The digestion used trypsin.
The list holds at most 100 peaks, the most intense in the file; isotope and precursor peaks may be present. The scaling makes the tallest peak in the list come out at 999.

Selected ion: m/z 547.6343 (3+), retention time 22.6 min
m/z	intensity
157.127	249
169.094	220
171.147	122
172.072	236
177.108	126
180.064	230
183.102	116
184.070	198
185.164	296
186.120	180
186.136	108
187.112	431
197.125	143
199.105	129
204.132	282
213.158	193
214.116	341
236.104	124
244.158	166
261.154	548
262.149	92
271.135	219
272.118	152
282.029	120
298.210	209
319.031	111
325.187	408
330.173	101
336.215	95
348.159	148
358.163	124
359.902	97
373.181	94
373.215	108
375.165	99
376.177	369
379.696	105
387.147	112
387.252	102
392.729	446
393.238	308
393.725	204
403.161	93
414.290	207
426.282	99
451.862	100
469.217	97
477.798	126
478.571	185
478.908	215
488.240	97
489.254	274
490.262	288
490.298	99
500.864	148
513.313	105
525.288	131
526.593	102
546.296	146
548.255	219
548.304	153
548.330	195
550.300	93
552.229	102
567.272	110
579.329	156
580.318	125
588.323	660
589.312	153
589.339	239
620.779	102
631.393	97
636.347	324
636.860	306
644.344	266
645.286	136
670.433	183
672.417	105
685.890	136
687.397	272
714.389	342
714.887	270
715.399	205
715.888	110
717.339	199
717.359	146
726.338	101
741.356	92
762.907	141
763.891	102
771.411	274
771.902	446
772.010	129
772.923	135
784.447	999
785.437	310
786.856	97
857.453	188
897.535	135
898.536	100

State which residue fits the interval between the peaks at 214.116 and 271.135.
A difference of 57.019 is observed; it matches glycine (G), residue mass 57.021.

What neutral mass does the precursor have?
With 1.00728 as the proton mass, (m/z − 1.00728) × 3 = 1639.881 Da.

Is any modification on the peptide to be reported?
No, nothing to report.

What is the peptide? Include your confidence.
VNGVDMKLPVVLDGGK - very high

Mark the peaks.
y2	204.132
y3	261.154
y4	376.177
y5	489.254
y6	588.323
y7	687.397
y8	784.447
y8++	392.729
y9	897.535
y10++	513.313
y12++	636.347
y13++	685.890
y14++	714.389
y15++	771.411
b2	214.116
b3	271.135
b8	857.453
y4-H2O	358.163
y15-NH3++	762.907
b7-H2O	726.338
a2	186.120
int(GVD)	272.118
int(DMK)	375.165
int(GVDM)	403.161
int(DMKL)	488.240
y14++ M+1	714.887
y14++ M+2	715.399
y14++ M+3	715.888
y15++ M+1	771.902
y9 M+1	898.536

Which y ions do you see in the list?
y2, y3, y4, y5, y6, y7, y8, y9, y10, y12, y13, y14 and y15.

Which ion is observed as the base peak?
m/z 784.447, ion y8, the last 8 residues (PVVLDGGK), charge 1+.

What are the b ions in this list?
b2, b3 and b8.

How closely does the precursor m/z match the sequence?
Calc. m/z 547.6395, error -9.5 ppm.